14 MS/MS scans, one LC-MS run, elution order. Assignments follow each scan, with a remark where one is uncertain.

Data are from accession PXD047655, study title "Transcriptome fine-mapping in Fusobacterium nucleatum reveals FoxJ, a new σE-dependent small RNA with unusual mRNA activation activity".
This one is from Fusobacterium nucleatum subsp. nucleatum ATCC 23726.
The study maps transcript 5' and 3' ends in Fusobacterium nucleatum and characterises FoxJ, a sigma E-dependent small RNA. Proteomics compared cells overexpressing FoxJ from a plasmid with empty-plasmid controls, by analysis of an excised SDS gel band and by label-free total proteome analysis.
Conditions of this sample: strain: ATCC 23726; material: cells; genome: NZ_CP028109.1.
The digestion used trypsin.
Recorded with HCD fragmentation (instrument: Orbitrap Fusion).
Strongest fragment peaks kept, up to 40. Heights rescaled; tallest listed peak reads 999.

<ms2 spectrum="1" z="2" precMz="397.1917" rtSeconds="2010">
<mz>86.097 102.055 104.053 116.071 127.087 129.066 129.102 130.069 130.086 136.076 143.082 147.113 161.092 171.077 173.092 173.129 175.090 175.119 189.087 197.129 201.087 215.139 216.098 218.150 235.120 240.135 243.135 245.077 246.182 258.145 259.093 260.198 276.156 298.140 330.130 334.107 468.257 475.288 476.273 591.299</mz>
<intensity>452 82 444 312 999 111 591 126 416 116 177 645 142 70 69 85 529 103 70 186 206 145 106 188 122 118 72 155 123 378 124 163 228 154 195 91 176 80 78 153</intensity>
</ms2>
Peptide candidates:
* AMDSIEK (fairly high, 95%)
Explained intensity: 47%
Backbone bonds with an ion: 4 of 6
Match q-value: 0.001
Protein: FAD:protein FMN transferase (HMPREF0397_1843, D5RF58)
Location: 53-59
Measured neutral mass: 792.369 Da
Order not shown by the fragments: A1-M2, S4-I5
Marked peaks:
86.10,imm L/I
102.06,imm E
104.05,imm M
129.10,y1-H2O
130.09,y1-NH3
147.11,y1
175.09,a2
258.15,y2-H2O
276.16,y2
334.11,int. MDS
476.27,y4
591.30,y5

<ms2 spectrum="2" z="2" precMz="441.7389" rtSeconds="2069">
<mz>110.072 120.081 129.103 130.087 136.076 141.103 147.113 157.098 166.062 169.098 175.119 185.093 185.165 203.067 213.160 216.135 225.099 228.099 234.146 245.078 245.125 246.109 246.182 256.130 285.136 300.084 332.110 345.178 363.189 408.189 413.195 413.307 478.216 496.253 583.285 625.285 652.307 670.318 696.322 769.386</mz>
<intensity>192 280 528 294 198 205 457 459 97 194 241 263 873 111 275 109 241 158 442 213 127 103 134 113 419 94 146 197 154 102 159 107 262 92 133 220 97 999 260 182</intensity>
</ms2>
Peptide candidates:
* IVSSAYSR (high, 99%)
Explained intensity: 38%
Backbone bonds with an ion: 5 of 7
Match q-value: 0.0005
Protein: Protease HtpX homolog (htpX, Q8R664)
Location: 218-225
Measured neutral mass: 881.463 Da
Order not shown by the fragments: A5-S7
Marked peaks:
136.08,imm Y
175.12,y1
185.17,a2
213.16,b2
228.10,int. SSA-H2O
245.13,y2-NH3
246.11,int. SSA
345.18,int. VSSA
408.19,y3-NH3
496.25,y4
583.29,y5
652.31,y6-H2O
670.32,y6
769.39,y7

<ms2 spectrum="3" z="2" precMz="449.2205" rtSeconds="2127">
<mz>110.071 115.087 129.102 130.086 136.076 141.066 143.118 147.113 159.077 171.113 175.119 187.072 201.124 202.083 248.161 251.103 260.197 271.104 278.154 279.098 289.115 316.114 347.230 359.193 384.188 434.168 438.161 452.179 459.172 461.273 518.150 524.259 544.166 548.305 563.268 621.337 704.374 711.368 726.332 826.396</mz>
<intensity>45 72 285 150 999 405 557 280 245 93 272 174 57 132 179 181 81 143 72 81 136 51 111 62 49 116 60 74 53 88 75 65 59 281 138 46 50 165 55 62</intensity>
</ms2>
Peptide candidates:
* ADYSNSIK (high, 99%)
Explained intensity: 59%
Backbone bonds with an ion: 7 of 7
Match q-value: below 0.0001
Protein: AAA-ATPase-like domain-containing protein (HMPREF0397_0320, D5RAT5)
Location: 147-154
Measured neutral mass: 896.426 Da
Order not shown by the fragments: none
Marked peaks:
129.10,y1-H2O
130.09,y1-NH3
136.08,imm Y
147.11,y1
159.08,a2
187.07,b2
201.12,int. SI
202.08,int. SN
251.10,int. YS
260.20,y2
271.10,int. SNS-H2O
279.10,int. DY
289.12,int. SNS
347.23,y3
452.18,int. YSNS
461.27,y4
548.31,y5
711.37,y6
826.40,y7

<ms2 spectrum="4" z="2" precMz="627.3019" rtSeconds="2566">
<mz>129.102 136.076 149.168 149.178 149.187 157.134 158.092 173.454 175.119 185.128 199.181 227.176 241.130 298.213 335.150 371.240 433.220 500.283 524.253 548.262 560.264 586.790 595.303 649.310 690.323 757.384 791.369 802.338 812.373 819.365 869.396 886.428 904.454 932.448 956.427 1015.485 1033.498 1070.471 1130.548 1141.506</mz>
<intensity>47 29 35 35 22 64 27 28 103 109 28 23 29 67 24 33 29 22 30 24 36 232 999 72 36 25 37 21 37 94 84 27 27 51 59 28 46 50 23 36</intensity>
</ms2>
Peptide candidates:
* RFEQEELM(ox)R (fairly high, 90%)
Explained intensity: 57%
Backbone bonds with an ion: 5 of 8
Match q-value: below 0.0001
Protein: Organic solvent tolerance protein OstA (HMPREF0397_0253, D5RAL8)
Location: 921-929
Measured neutral mass: 1252.589 Da
Order not shown by the fragments: R1-E3, Q4-E5
Marked peaks:
158.09,y1-NH3
175.12,y1
371.24,y3-CH4SO
433.22,b3
500.28,y4-CH4SO
595.30,precursor-CH4SO++
690.32,b5
757.38,y6-CH4SO
791.37,a6
802.34,b6-NH3
819.37,b6
886.43,y7-CH4SO
904.45,a7
932.45,b7
1015.49,b8-CH4SO
1033.50,y8-CH4SO

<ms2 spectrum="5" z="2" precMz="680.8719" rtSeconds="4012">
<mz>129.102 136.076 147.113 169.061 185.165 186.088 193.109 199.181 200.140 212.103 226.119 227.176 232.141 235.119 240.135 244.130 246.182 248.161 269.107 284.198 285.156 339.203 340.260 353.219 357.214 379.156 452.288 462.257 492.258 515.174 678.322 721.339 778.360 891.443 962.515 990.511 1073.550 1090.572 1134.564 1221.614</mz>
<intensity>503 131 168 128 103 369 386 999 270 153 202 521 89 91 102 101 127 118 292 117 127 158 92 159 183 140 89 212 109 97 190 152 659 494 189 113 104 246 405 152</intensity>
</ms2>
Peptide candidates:
* LIGSVIGGSDSEVK (low, 50%)
* IIGSVIGGSDSEVK (low, 50%)
Mass alone cannot separate the I and L versions.
Measured neutral mass: 1359.729 Da
Marked peaks (first sequence):
129.10,y1-H2O
147.11,y1
199.18,a2
226.12,int. GSV-H2O
227.18,b2
244.13,int. GSV
246.18,y2
284.20,b3
353.22,b4-H2O
357.21,y3-H2O
452.29,b5-H2O
462.26,y4
721.34,y7
778.36,y8
891.44,y9
990.51,y10
1134.56,y12

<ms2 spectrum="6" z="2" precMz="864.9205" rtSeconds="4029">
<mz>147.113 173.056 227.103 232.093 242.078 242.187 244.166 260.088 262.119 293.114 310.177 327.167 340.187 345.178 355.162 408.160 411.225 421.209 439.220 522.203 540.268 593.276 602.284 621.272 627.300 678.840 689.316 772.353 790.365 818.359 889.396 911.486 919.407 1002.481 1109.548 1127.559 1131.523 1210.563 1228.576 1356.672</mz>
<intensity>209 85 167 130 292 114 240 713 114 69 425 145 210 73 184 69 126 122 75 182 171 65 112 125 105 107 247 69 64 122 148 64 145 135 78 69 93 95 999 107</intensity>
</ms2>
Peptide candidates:
* DGSIKPELAESYEYK (high, 99%)
Explained intensity: 81%
Backbone bonds with an ion: 13 of 14
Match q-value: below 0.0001
Protein: ABC transporter, substrate-binding protein, family 5 (HMPREF0397_0075, D5RA40)
Location: 69-83
Measured neutral mass: 1727.826 Da
Order not shown by the fragments: D1-G2
Marked peaks:
147.11,y1
173.06,b2
227.10,int. PE
232.09,a3
242.08,b3-H2O
242.19,int. IK
260.09,b3
293.11,int. YE
310.18,y2
340.19,int. PEL
355.16,b4-H2O
411.23,int. PELA
421.21,y3-H2O
439.22,y3
540.27,int. PELAE
602.28,y4
627.30,int. PELAES
678.84,y11++
689.32,y5
818.36,y6
889.40,y7
911.49,b9
1002.48,y8
1109.55,b11-H2O
1127.56,b11
1131.52,y9
1210.56,y10-H2O
1228.58,y10
1356.67,y11

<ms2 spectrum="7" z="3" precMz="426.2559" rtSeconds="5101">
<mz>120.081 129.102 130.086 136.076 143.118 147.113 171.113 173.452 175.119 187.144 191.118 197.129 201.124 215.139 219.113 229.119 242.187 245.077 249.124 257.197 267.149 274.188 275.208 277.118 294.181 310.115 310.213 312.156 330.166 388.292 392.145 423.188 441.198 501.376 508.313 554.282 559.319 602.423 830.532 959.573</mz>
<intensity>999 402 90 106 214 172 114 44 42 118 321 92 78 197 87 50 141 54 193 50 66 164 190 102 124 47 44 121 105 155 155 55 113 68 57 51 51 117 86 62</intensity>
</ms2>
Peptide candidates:
* VAFEDITILKK (high, 99%)
Explained intensity: 82%
Backbone bonds with an ion: 8 of 10
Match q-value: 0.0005
Protein: site-specific DNA-methyltransferase (adenine-specific) (HMPREF0397_1331, D5RDP6)
Location: 915-925
Measured neutral mass: 1275.746 Da
Order not shown by the fragments: V1-A2, D5-I6
Marked peaks:
120.08,imm F
129.10,y1-H2O
130.09,y1-NH3
143.12,a2
147.11,y1
171.11,b2
187.14,int. IT-CO
191.12,int. AF-CO
197.13,int. IT-H2O
201.12,int. DI-CO
215.14,int. IT
219.11,int. AF
229.12,int. DI
242.19,int. LK
245.08,int. ED
249.12,int. FE-CO
257.20,y2-H2O
275.21,y2
277.12,int. FE
312.16,int. DIT-H2O
330.17,int. DIT
388.29,y3
392.15,int. FED
501.38,y4
602.42,y5
830.53,y7
959.57,y8

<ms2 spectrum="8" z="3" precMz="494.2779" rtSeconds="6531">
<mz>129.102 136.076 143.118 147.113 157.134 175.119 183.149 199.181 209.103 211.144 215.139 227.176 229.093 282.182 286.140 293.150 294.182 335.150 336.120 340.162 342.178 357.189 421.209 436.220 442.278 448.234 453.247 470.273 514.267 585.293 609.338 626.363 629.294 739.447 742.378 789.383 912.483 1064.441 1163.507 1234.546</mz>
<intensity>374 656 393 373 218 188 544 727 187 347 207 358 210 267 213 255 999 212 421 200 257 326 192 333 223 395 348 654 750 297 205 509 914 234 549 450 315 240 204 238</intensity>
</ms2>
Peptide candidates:
* KNNLVGLLDGYFK (high, 99%)
Explained intensity: 68%
Backbone bonds with an ion: 9 of 12
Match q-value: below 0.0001
Protein: Formate acetyltransferase (pflB, D5RDZ7)
Location: 671-683
Measured neutral mass: 1479.812 Da
Order not shown by the fragments: K1-N3, G10-Y11
Marked peaks:
129.10,y1-H2O
136.08,imm Y
147.11,y1
199.18,int. LL-CO
227.18,int. LL
229.09,int. NN
286.14,int. LDG
294.18,y2
336.12,int. DGY
340.16,b3-NH3
342.18,int. NNL
357.19,b3
442.28,a4
448.23,y8-NH3++
453.25,b4-NH3
470.27,b4
514.27,y4
609.34,b6-NH3
626.36,b6
629.29,y5
739.45,b7
742.38,y6
912.48,y8

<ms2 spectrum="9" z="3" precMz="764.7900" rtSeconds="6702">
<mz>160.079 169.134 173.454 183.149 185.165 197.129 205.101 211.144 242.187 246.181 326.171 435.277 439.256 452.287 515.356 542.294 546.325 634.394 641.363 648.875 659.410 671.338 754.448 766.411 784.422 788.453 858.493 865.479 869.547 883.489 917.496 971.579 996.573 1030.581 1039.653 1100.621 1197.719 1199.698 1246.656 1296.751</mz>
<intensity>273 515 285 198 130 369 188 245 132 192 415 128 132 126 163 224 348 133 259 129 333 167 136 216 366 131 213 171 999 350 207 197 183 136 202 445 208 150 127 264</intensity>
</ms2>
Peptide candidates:
* EIKDGQIVIVGTGLPLIGATVAK (fairly high, 90%)
Explained intensity: 39%
Backbone bonds with an ion: 9 of 22
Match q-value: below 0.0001
Protein: Glutaconate CoA-transferase subunit B (gctB, D5RC24)
Location: 21-43
Measured neutral mass: 2291.348 Da
Order not shown by the fragments: E1-Q6, G11-T12, G13-L14, P15-L16, G18-K23
Marked peaks:
435.28,y9++
452.29,int. PLIGA
546.33,y6
659.41,y7
671.34,b6
766.41,b7-H2O
784.42,b7
865.48,b8-H2O
869.55,y9
883.49,b8
996.57,b9
1039.65,y11
1197.72,y13

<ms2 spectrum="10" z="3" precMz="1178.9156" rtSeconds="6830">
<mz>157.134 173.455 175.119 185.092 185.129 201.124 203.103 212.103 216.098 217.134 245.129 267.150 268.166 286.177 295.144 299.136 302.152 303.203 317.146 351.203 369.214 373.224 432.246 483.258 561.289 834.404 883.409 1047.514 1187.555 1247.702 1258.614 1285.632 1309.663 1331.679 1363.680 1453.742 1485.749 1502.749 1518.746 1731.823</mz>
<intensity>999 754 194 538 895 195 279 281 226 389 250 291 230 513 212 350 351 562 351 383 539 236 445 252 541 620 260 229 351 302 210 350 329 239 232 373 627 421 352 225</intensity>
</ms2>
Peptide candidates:
* AITTNPFGVNLM(ox)LLRPDVEDQM(ox)NVC(cam)IEEGVK (low, 60%)
Measured neutral mass: 3533.725 Da
Marked peaks:
157.13,a2
185.13,b2
268.17,b3-H2O
286.18,b3
299.14,int. TTN-H2O
302.15,int. PFG
303.20,y3
317.15,int. TTN
369.21,b4-H2O
432.25,y4
483.26,b5-H2O
561.29,y5
834.40,y7
1047.51,y9
1258.61,b12-NH3

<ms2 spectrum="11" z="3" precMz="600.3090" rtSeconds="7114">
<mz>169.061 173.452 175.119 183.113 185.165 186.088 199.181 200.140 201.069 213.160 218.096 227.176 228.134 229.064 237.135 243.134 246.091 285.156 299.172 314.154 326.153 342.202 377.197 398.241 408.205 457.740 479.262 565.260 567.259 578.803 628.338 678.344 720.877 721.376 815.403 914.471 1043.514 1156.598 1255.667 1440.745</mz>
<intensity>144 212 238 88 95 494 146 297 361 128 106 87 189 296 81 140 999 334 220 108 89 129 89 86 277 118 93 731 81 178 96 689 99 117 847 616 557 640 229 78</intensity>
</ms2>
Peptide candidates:
* MNIGQVLEVHLGMAMR (high, 99%)
Explained intensity: 88%
Backbone bonds with an ion: 11 of 15
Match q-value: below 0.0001
Protein: DNA-directed RNA polymerase subunit beta (rpoB, Q8RHI6)
Location: 958-973
Measured neutral mass: 1797.905 Da
Order not shown by the fragments: M1-N2, G4-Q5, G12-M13, A14-M15
Marked peaks:
175.12,y1
185.17,int. VL-CO
186.09,int. GQ
200.14,int. NI-CO
213.16,int. VL
218.10,a2
228.13,int. NI
229.06,b2-NH3
237.14,int. VH
243.13,int. LE
246.09,b2
285.16,int. NIG
299.17,int. IGQ
342.20,int. VLE
377.20,y3
398.24,int. IGQV
408.21,y7++
457.74,y8++
479.26,int. LEVH
565.26,y5
578.80,y10++
628.34,y11++
678.34,y6
720.88,y13++
721.38,y13++ 13C
815.40,y7
914.47,y8
1043.51,y9
1156.60,y10
1255.67,y11
1440.75,y13

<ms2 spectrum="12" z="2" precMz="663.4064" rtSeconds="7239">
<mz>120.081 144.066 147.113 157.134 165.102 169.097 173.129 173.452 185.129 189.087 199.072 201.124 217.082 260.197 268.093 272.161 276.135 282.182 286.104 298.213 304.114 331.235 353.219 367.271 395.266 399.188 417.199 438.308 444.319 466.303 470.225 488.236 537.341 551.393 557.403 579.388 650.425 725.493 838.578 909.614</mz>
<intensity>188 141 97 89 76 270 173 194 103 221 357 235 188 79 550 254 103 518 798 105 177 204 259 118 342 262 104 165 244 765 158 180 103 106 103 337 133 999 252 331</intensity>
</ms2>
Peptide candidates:
* DTSLAIPAILALK (high, 99%)
Explained intensity: 81%
Backbone bonds with an ion: 10 of 12
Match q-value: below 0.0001
Protein: BD-FAE-like domain-containing protein (HMPREF0397_0259, D5RAM4)
Location: 471-483
Measured neutral mass: 1324.798 Da
Order not shown by the fragments: D1-T2, P7-A8
Marked peaks:
147.11,y1
157.13,int. LA-CO
169.10,int. PA
173.13,int. SL-CO
185.13,int. LA
189.09,a2
199.07,b2-H2O
201.12,int. SL
217.08,b2
260.20,y2
272.16,int. SLA
282.18,int. AIP
286.10,b3-H2O
298.21,int. LAI
304.11,b3
331.24,y3
353.22,int. AIPA
395.27,int. LAIP
399.19,b4-H2O
417.20,b4
444.32,y4
466.30,int. PAILA
470.23,b5-H2O
488.24,b5
557.40,y5
579.39,int. PAILAL
725.49,y7
838.58,y8
909.61,y9

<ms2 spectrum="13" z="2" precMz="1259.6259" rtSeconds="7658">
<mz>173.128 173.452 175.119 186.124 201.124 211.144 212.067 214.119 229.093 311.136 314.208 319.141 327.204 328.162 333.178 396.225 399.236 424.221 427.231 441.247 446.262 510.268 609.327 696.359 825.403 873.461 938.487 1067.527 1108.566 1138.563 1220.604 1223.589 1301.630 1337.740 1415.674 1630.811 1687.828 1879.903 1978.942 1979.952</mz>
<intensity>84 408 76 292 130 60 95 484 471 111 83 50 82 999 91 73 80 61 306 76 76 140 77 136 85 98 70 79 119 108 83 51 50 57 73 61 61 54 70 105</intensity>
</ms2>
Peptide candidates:
* NVNVIAGYTTYVDLVRDEFSDK (fairly high, 90%)
Explained intensity: 49%
Backbone bonds with an ion: 7 of 21
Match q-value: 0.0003
Protein: Precorrin-3B C(17)-methyltransferase (cobJ, D5R9Z3)
Location: 29-50
Measured neutral mass: 2517.237 Da
Order not shown by the fragments: N1-V2, A6-Y8, T9-V12, L14-K22
Marked peaks:
186.12,a2
214.12,b2
311.14,b3-NH3
327.20,int. NVI
328.16,b3
399.24,a4
427.23,b4
938.49,b17-H2O++
1108.57,y9
1223.59,y10
1687.83,y14
1978.94,y17
1979.95,y17 13C

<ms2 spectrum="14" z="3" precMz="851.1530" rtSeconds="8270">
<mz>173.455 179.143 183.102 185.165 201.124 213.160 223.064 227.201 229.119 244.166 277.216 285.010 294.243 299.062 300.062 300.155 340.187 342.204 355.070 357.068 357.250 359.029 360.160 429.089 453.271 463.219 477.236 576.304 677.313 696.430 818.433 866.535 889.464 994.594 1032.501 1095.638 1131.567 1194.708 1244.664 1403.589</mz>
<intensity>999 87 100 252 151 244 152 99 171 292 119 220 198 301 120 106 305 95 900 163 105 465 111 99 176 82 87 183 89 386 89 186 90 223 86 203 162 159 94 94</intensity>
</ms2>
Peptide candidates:
* IVEYALEAGANIIVTGAGLPLELPK (high, 99%)
Explained intensity: 41%
Backbone bonds with an ion: 14 of 24
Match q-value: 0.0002
Protein: Oxidoreductase, 2-nitropropane dioxygenase family protein (HMPREF0397_0307, D5RAS2)
Location: 109-133
Measured neutral mass: 2550.437 Da
Order not shown by the fragments: I1-V2, Y4-A5, L6-E7, G9-N11, G16-A17, G18-L19, P20-E22, P24-K25
Marked peaks:
185.17,a2
213.16,b2
244.17,y2
340.19,int. PLE
342.20,b3
357.25,y3
453.27,int. LPLE
463.22,int. VEYA
477.24,int. EYAL
576.30,b5
696.43,y6
818.43,b7
866.54,y8
889.46,b8
994.59,y10
1095.64,y11
1131.57,b11
1194.71,y12
1244.66,b12